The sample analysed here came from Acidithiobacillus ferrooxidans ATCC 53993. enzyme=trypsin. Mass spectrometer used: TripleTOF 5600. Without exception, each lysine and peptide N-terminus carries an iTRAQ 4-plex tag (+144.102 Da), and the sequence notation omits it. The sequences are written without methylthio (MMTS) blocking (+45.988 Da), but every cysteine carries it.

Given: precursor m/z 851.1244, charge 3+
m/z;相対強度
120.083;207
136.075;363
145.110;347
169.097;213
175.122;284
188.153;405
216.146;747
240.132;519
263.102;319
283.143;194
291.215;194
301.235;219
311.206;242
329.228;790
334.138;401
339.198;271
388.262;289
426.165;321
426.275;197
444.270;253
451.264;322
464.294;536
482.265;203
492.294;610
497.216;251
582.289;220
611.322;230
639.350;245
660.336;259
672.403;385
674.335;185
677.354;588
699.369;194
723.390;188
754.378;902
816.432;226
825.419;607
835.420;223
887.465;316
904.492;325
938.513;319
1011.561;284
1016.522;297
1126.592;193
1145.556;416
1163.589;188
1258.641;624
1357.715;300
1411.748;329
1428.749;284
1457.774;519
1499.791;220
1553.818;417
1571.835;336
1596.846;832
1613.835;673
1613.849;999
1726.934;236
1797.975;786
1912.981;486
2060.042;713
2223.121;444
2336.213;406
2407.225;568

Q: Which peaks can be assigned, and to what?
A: {"175.12": "y_1", "451.26": "y_3", "677.35": "y_5", "904.49": "y_7", "723.39": "y_12++", "1613.85": "y_14", "1726.93": "y_15", "1797.98": "y_16", "1912.98": "y_17", "2060.04": "y_18", "2223.12": "y_19", "2336.21": "y_20", "216.15": "b_1", "329.23": "b_2", "492.29": "b_3", "639.35": "b_4", "754.38": "b_5", "825.42": "b_6", "938.51": "b_7", "660.34": "y_5-NH3", "816.43": "y_6-NH3", "887.47": "y_7-NH3", "1016.52": "y_8-NH3", "1145.56": "y_9-NH3", "1258.64": "y_10-NH3", "1357.72": "y_11-NH3", "1428.75": "y_12-NH3", "1499.79": "y_13-NH3", "1596.85": "y_14-NH3", "188.15": "a_1", "301.24": "a_2", "464.29": "a_3", "169.10": "internal PA", "240.13": "internal PAA", "263.10": "internal FD", "334.14": "internal FDA", "339.20": "internal PAAV", "426.17": "internal YFD", "120.08": "imm. F", "136.08": "imm. Y"}

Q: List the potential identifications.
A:
#1 ALYFDALPAAVLEEARPELYR (confidence 0.99)

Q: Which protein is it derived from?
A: Uncharacterized protein (DN052_04600, A0A2W1KSL3), residues 203 to 223 (not unique: other genes encoding it, 1).